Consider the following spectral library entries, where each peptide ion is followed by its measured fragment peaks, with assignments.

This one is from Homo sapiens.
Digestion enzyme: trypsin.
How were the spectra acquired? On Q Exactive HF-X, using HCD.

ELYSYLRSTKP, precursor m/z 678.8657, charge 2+
102.055	4	a1
115.087	4	?
116.071	35	y1
119.049	4	?
129.102	77	?
136.076	100	immonium Y
170.117	4	?
197.128	23	?
201.123	4	?
212.139	6	internal-TK-H2O
215.139	97	a2
223.108	19	internal-YS-CO
225.123	12	b2-H2O
228.171	8	?
230.113	9	?
230.150	15	internal-TK
233.092	9	internal-YS-H2O
243.134	35	b2
244.166	14	y2
249.160	8	internal-LY-CO
251.102	19	internal-YS
271.176	8	?
277.155	9	internal-LY
281.161	5	?
299.171	6	internal-STK-H2O
303.105	4	?
317.182	11	internal-STK
329.182	4	?
343.161	6	?
346.175	5	internal-LYS-H2O
360.192	4	?
361.175	4	?
364.186	13	internal-LYS
388.187	9	b3-H2O
396.155	10	internal-YSY-H2O
406.197	6	b3
414.165	9	internal-YSY
432.245	22	y4
434.240	5	?
447.223	4	?
457.207	20	?
457.241	6	?
474.266	5	?
475.218	17	b4-H2O
527.249	5	internal-LYSY
546.324	5	?
589.331	6	?
592.278	6	?
620.271	12	?
638.282	6	b5-H2O
641.327	5	?
656.295	4	b5
659.407	4	?
702.413	5	?
773.411	5	?
822.469	4	?
848.451	4	?
865.477	5	?
902.452	5	?
909.502	7	?
935.476	5	?
952.510	12	?
1072.564	5	?
1115.571	5	?
Chance of being right: 95%